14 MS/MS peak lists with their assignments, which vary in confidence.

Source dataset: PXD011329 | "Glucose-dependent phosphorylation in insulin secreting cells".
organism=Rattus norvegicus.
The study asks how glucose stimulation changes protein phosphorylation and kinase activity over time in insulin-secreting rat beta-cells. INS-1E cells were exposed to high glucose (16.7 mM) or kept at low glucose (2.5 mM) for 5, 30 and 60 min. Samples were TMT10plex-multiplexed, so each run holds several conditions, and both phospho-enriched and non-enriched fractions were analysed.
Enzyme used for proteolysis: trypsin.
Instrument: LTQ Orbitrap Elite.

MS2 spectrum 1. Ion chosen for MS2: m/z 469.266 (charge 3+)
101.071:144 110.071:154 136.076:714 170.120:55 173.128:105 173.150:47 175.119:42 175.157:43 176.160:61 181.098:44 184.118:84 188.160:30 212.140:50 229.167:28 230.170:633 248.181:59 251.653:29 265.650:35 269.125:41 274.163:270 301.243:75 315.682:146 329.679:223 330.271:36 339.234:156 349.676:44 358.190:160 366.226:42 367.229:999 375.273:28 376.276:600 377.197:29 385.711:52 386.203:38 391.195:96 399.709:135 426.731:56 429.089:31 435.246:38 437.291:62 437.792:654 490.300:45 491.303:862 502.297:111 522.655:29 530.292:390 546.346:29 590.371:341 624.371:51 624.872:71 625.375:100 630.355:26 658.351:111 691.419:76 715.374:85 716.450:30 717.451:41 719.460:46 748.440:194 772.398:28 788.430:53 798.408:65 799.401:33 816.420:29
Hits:
1. (tmt)-HYQGTVDK(tmt)	near certain, 99%
Modified residues: a TMT 6/10/11-plex tag on the N-terminus and a TMT 6/10/11-plex tag on K8
Backbone bonds with an ion: 7 of 7
Protein: Syntaxin-binding protein 1 (Stxbp1, P61765)
Position in protein: 357-364
Explained peaks: 376.276 = y1+; 491.303 = y2+; 590.371 = y3+; 691.419 = y4+; 748.440 = y5+; 367.229 = b1+; 184.118 = b1++; 530.292 = b2+; 265.650 = b2++; 658.351 = b3+; 329.679 = b3++; 715.374 = b4+; 358.190 = b4++; 816.420 = b5+; 349.676 = b4-NH3++; 798.408 = b5-H2O+; 799.401 = b5-NH3+; 399.709 = b5-H2O++; 339.234 = a1+; 502.297 = a2+; 630.355 = a3+; 788.430 = a5+; 386.203 = QGTV internal; 101.071 = immonium Q; 110.071 = immonium H; 136.076 = immonium Y; 230.170 = cleaved tag

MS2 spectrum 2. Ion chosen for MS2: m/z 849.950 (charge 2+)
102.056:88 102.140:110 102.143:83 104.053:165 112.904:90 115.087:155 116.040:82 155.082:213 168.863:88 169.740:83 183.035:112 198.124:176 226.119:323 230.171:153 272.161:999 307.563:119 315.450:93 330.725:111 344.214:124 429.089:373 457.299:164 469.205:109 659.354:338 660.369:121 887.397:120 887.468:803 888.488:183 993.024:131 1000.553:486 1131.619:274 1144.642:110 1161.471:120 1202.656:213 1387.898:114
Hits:
1. (tmt)-NLSDIDLMAPQPGV	very likely, 90%
Modified residues: a TMT 6/10/11-plex tag on the N-terminus
Backbone bonds with an ion: 6 of 13
Protein: RCG43475 (Tomm6, A6JII8)
Position in protein: 61-74
Explained peaks: 272.161 = y3+; 344.214 = b1+; 457.299 = b2+; 659.354 = b4+; 887.468 = b6+; 1000.553 = b7+; 155.082 = PG internal; 198.124 = PQ-CO internal; 226.119 = PQ internal; 104.053 = immonium M; 230.171 = cleaved tag

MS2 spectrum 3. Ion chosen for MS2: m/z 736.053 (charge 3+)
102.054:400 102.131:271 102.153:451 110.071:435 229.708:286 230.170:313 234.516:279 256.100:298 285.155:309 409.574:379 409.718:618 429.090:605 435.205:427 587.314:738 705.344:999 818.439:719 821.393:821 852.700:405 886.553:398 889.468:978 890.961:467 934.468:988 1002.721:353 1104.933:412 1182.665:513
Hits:
1. (tmt)-QM(ox)AEIAVNAVLTVADMER	very likely, 90%
Modified residues: a TMT 6/10/11-plex tag on the N-terminus and oxidation on M2
Backbone bonds with an ion: 6 of 17
Protein: T-complex protein 1 subunit epsilon (Cct5, Q68FQ0)
Position in protein: 184-201
Explained peaks: 435.205 = y3+; 821.393 = y7+; 934.468 = y8+; 705.344 = b4+; 818.439 = b5+; 889.468 = b6+; 285.155 = AVN internal; 102.054 = immonium E; 230.170 = cleaved tag

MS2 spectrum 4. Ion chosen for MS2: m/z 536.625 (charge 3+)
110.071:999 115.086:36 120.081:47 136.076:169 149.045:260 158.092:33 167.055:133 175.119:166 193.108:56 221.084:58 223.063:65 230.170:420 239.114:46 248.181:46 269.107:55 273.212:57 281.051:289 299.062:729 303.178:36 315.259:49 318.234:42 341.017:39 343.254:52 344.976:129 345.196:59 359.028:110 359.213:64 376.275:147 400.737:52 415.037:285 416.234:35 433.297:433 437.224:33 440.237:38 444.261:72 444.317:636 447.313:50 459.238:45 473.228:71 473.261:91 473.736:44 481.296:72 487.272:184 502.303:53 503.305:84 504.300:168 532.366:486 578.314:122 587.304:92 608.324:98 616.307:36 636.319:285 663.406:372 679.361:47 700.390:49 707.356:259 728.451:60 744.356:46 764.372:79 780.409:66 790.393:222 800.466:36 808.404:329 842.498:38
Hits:
1. (tmt)-DAGYATHMVGK(tmt)	near certain, 99%
Modified residues: a TMT 6/10/11-plex tag on the N-terminus and a TMT 6/10/11-plex tag on K11
Backbone bonds with an ion: 9 of 10
Protein: Arylsulfatase B (Arsb, P50430)
Position in protein: 130-140
Explained peaks: 376.275 = y1+; 433.297 = y2+; 532.366 = y3+; 663.406 = y4+; 800.466 = y5+; 400.737 = y5++; 345.196 = b1+; 416.234 = b2+; 636.319 = b4+; 707.356 = b5+; 808.404 = b6+; 790.393 = b6-H2O+; 608.324 = a4+; 679.361 = a5+; 780.409 = a6+; 239.114 = TH internal; 269.107 = HM internal; 110.071 = immonium H; 136.076 = immonium Y; 230.170 = cleaved tag

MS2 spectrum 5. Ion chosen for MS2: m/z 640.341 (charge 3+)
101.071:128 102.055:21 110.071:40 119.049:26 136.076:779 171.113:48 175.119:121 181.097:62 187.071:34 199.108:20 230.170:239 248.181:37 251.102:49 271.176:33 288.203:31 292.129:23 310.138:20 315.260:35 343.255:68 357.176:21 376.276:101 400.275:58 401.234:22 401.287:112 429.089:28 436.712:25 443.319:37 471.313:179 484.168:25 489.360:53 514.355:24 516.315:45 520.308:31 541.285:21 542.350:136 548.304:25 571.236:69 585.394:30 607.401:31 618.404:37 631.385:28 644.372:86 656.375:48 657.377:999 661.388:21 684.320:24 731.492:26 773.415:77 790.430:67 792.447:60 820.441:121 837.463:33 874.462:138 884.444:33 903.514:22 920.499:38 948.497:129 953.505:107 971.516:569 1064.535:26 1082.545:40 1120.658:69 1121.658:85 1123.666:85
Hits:
1. (tmt)-IGAADYQPTEQDILR	near certain, 99%
Modified residues: a TMT 6/10/11-plex tag on the N-terminus
Backbone bonds with an ion: 14 of 14
Protein: Guanine nucleotide-binding protein G(o) subunit alpha (Gnao1, P59215)
Position in protein: 163-177
Explained peaks: 175.119 = y1+; 288.203 = y2+; 401.287 = y3+; 516.315 = y4+; 644.372 = y5+; 773.415 = y6+; 874.462 = y7+; 971.516 = y8+; 343.255 = b1+; 400.275 = b2+; 471.313 = b3+; 542.350 = b4+; 657.377 = b5+; 820.441 = b6+; 948.497 = b7+; 271.176 = y2-NH3+; 953.505 = y8-H2O+; 1082.545 = y9-NH3+; 541.285 = y9-H2O++; 315.260 = a1+; 443.319 = a3+; 514.355 = a4+; 792.447 = a6+; 920.499 = a7+; 171.113 = PT-CO internal; 181.097 = PT-H2O internal; 187.071 = AD internal; 199.108 = PT internal; 292.129 = YQ internal; 357.176 = QDI internal; 571.236 = PTEQD internal; 684.320 = PTEQDI internal; 101.071 = immonium Q; 102.055 = immonium E; 136.076 = immonium Y; 230.170 = cleaved tag

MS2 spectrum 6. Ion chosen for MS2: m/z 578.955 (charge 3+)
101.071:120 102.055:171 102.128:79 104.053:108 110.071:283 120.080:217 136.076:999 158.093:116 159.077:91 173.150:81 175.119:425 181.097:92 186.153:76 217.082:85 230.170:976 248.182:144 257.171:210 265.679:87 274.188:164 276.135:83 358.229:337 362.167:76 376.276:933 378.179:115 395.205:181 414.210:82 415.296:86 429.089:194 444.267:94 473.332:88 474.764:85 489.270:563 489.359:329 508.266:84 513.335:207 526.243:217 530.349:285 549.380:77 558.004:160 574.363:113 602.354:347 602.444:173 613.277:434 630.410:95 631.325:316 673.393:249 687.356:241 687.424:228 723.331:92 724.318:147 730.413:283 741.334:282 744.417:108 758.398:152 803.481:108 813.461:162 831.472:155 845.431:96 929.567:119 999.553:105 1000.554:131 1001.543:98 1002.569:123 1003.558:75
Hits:
1. (tmt)-QMIAGTYQSMYGR	near certain, 99%
Modified residues: a TMT 6/10/11-plex tag on the N-terminus
Backbone bonds with an ion: 10 of 12
Explained peaks: 175.119 = y1+; 395.205 = y3+; 526.243 = y4+; 613.277 = y5+; 741.334 = y6+; 358.229 = b1+; 489.270 = b2+; 602.354 = b3+; 673.393 = b4+; 730.413 = b5+; 158.093 = y1-NH3+; 378.179 = y3-NH3+; 723.331 = y6-H2O+; 362.167 = y6-H2O++; 574.363 = a3+; 159.077 = GT internal; 101.071 = immonium Q; 104.053 = immonium M; 136.076 = immonium Y; 230.170 = cleaved tag

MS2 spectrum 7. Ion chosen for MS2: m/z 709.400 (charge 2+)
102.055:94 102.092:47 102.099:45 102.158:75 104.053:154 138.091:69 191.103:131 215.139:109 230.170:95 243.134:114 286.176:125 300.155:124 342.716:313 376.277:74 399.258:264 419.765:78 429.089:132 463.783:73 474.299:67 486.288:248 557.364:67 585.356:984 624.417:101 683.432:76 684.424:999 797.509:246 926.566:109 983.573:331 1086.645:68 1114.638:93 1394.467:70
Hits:
1. (tmt)-GGAAVVLEGMLTA	near certain, 99%
Modified residues: a TMT 6/10/11-plex tag on the N-terminus
Backbone bonds with an ion: 6 of 12
Explained peaks: 191.103 = y2+; 486.288 = b4+; 585.356 = b5+; 684.424 = b6+; 797.509 = b7+; 983.573 = b9+; 286.176 = y3-H2O+; 557.364 = a5+; 215.139 = LT internal; 243.134 = LE internal; 300.155 = LEG internal; 102.055 = immonium E; 104.053 = immonium M; 230.170 = cleaved tag

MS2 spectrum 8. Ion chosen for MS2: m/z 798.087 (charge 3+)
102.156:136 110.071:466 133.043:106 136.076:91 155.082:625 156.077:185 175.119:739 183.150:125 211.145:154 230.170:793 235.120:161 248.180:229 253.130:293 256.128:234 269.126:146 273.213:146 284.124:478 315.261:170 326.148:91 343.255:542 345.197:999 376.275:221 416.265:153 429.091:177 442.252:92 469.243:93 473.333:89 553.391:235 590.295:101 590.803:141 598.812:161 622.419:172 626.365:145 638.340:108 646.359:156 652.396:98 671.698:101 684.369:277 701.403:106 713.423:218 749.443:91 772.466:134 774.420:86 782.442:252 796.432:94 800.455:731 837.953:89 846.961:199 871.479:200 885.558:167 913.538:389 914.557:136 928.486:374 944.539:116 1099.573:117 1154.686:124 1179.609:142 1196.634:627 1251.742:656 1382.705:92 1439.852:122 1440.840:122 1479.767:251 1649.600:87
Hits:
1. (tmt)-LPLC(cam)SLPGEPGNGPQTELQR	near certain, 99%
Modified residues: a TMT 6/10/11-plex tag on the N-terminus and carbamidomethylation on C4
Backbone bonds with an ion: 11 of 19
Protein: Ataxin 7-like 3B (Atxn7l3b, A0ABK0L834)
Position in protein: 72-91
Explained peaks: 175.119 = y1+; 416.265 = y3+; 646.359 = y5+; 774.420 = y6+; 928.486 = y8+; 598.812 = y11++; 343.255 = b1+; 553.391 = b3+; 713.423 = b4+; 800.455 = b5+; 913.538 = b6+; 590.295 = y11-NH3++; 782.442 = b5-H2O+; 315.261 = a1+; 772.466 = a5+; 1196.634 = parent++; 269.126 = PGN internal; 284.124 = PGE internal; 326.148 = PGNG internal; 133.043 = immonium C(cam); 230.170 = cleaved tag

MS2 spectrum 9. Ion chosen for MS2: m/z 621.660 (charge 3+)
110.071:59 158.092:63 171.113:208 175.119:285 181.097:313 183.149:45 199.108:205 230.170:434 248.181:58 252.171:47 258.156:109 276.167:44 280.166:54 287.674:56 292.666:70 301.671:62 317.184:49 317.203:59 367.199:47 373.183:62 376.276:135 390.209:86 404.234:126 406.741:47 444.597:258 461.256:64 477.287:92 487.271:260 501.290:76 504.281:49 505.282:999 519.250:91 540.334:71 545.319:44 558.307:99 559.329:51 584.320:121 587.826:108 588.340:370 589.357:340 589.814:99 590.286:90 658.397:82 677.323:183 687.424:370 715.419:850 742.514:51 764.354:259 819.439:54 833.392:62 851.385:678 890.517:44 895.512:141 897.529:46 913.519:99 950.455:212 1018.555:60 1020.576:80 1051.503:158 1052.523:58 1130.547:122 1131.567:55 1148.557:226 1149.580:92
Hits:
1. (tmt)-SSTPLPTVSSSAENTR	near certain, 99%
Modified residues: a TMT 6/10/11-plex tag on the N-terminus
Backbone bonds with an ion: 14 of 15
Protein: Lamina-associated polypeptide 2, isoform beta (Tmpo, Q62733)
Position in protein: 157-172
Explained peaks: 175.119 = y1+; 276.167 = y2+; 390.209 = y3+; 519.250 = y4+; 590.286 = y5+; 677.323 = y6+; 764.354 = y7+; 851.385 = y8+; 950.455 = y9+; 1051.503 = y10+; 1148.557 = y11+; 317.203 = b1+; 404.234 = b2+; 505.282 = b3+; 715.419 = b5+; 913.519 = b7+; 158.092 = y1-NH3+; 258.156 = y2-H2O+; 373.183 = y3-NH3+; 1130.547 = y11-H2O+; 487.271 = b3-H2O+; 584.320 = b4-H2O+; 895.512 = b7-H2O+; 477.287 = a3+; 687.424 = a5+; 171.113 = TP-CO internal; 181.097 = TP-H2O internal; 199.108 = TP internal; 230.170 = cleaved tag

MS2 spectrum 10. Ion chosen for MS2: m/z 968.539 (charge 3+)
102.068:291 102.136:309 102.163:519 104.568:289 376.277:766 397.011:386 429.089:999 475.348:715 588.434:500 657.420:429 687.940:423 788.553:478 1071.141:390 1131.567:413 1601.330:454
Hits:
1. (tmt)-SQVLDDEDSNNITVGSLVTVLVK(tmt)	toss-up, 60%
2. something else	toss-up, 40%
Explained peaks: 376.277 = y1+; 475.348 = y2+; 588.434 = y3+; 788.553 = y5+; 657.420 = b4+

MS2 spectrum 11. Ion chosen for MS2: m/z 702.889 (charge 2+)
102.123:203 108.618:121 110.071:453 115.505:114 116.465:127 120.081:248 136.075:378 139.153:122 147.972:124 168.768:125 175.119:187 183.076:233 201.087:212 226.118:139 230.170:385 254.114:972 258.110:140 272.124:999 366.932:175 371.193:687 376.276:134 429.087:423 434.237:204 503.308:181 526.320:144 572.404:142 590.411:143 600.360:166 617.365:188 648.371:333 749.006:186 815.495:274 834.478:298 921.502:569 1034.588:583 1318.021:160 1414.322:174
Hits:
1. (ac)-ASAVLSSVLTTASR	near certain, 99%
Modified residues: acetylation on the N-terminus
Backbone bonds with an ion: 8 of 13
Explained peaks: 175.119 = y1+; 434.237 = y4+; 648.371 = y6+; 834.478 = y8+; 921.502 = y9+; 1034.588 = y10+; 201.087 = b2+; 272.124 = b3+; 371.193 = b4+; 183.076 = b2-H2O+; 254.114 = b3-H2O+

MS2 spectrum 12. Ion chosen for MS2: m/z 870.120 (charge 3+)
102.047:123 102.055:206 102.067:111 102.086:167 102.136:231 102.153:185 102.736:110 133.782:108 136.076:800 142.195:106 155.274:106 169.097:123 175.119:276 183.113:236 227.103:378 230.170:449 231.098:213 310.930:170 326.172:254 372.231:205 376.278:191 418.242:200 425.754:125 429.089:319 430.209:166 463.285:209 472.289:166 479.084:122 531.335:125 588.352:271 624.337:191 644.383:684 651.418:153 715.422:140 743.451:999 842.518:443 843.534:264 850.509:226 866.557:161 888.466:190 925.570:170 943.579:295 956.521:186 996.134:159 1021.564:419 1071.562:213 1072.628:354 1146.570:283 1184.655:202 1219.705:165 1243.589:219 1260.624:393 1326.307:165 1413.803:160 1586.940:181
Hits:
1. (tmt)-LTEAVVTEYLNSGNANDAVSGVR	very likely, 90%
Modified residues: a TMT 6/10/11-plex tag on the N-terminus
Backbone bonds with an ion: 11 of 22
Explained peaks: 175.119 = y1+; 418.242 = y4+; 588.352 = y6+; 888.466 = y9+; 1146.570 = y12+; 1260.624 = y13+; 644.383 = b4+; 743.451 = b5+; 842.518 = b6+; 943.579 = b7+; 1072.628 = b8+; 1243.589 = y13-NH3+; 925.570 = b7-H2O+; 102.055 = immonium E; 136.076 = immonium Y; 230.170 = cleaved tag

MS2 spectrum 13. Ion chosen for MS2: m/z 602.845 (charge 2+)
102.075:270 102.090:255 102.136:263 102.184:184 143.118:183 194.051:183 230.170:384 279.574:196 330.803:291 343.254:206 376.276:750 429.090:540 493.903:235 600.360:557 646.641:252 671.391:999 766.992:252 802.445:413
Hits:
1. (tmt)-ELQAMLGLT	very likely, 90%
Modified residues: a TMT 6/10/11-plex tag on the N-terminus
Backbone bonds with an ion: 3 of 8
Protein: Importin 4 (Predicted), isoform CRA_b (Ipo4, A6KH24)
Position in protein: 1073-1081
Explained peaks: 600.360 = b3+; 671.391 = b4+; 802.445 = b5+; 230.170 = cleaved tag

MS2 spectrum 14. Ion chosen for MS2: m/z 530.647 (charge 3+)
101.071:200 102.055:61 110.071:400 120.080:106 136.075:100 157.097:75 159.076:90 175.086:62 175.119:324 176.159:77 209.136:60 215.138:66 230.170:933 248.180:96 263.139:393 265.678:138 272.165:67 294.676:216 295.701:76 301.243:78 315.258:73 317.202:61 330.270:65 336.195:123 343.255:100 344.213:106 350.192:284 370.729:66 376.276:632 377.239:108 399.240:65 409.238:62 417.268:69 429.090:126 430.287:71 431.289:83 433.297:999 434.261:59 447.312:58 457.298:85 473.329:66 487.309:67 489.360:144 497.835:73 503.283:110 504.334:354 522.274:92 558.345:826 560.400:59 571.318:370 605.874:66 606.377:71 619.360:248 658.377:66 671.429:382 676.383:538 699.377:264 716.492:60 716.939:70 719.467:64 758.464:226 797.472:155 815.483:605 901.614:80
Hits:
1. (tmt)-NTLLSGVGDAGK(tmt)	near certain, 99%
Modified residues: a TMT 6/10/11-plex tag on the N-terminus and a TMT 6/10/11-plex tag on K12
Backbone bonds with an ion: 10 of 11
Protein: MAP7 domain-containing protein 2 (Map7d2, D4A4L4)
Position in protein: 258-269
Explained peaks: 376.276 = y1+; 433.297 = y2+; 504.334 = y3+; 619.360 = y4+; 676.383 = y5+; 344.213 = b1+; 558.345 = b3+; 671.429 = b4+; 758.464 = b5+; 815.483 = b6+; 487.309 = y3-NH3+; 658.377 = y5-H2O+; 797.472 = b6-H2O+; 417.268 = a2+; 157.097 = GV internal; 215.138 = TL internal; 230.170 = cleaved tag